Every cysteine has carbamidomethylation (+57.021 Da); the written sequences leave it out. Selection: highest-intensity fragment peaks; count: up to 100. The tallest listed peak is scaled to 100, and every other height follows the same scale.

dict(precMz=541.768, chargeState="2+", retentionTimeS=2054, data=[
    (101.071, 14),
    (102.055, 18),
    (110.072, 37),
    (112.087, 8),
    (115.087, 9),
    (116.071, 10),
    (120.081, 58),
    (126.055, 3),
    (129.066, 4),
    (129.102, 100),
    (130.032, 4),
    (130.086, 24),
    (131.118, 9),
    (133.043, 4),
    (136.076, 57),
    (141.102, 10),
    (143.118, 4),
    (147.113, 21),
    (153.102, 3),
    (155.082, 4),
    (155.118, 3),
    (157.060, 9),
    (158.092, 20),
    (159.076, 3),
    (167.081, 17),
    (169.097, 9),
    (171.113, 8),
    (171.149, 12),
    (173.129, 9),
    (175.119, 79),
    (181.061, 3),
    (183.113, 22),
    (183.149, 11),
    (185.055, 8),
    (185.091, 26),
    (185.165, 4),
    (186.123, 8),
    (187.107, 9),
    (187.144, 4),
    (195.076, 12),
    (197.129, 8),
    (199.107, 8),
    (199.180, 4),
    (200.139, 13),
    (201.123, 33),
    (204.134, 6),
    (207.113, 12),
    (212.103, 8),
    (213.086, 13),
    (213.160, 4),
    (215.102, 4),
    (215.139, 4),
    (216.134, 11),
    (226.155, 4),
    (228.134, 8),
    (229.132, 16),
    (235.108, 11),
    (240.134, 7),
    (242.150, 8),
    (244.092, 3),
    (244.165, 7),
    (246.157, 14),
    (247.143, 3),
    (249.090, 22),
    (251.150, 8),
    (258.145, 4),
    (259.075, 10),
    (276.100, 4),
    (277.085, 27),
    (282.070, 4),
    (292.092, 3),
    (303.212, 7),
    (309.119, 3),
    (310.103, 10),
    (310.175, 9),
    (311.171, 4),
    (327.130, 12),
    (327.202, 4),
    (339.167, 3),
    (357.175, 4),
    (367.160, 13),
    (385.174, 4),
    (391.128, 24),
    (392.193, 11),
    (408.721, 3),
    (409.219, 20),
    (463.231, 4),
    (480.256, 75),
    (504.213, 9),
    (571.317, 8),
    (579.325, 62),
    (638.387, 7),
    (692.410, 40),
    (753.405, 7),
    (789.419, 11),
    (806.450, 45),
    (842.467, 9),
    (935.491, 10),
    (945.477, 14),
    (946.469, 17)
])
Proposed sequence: M[Oxidation]ENLVAYAR - confident
Intensity explained: 44%
Cleavages seen: 8 of 8
From protein: Histone acetyltransferase p300 (EP300, Q09472)
Protein's organism: Homo sapiens
Measured neutral mass: 1081.521 Da
Residues the ladder does not order: none
Marked peaks:
imm E 102.055
imm R-NH3 112.087
imm Y 136.076
y1-NH3 158.092
y1 175.119
b2-CH4SO 213.086
y2-NH3 229.132
y2 246.157
a2 249.090
b2-H2O 259.075
b2 277.085
b3-CH4SO 327.130
int(NLV) 327.202
int(ENL-H2O) 339.167
int(ENL) 357.175
b3 391.128
y3-NH3 392.193
y3 409.219
y4-NH3 463.231
y4 480.256
b4 504.213
y5 579.325
y6 692.410
y7-NH3 789.419
y7 806.450
y8 935.491

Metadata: The sample was taken from Homo sapiens. The sample: strain: primary human umbilical vein endothelial cells (HUVEC); material: cells; extract: nuclear protein fraction; treatment: untreated control; method: Q Exactive, data-dependent label-free. Protease used: trypsin. Fragmentation used: HCD.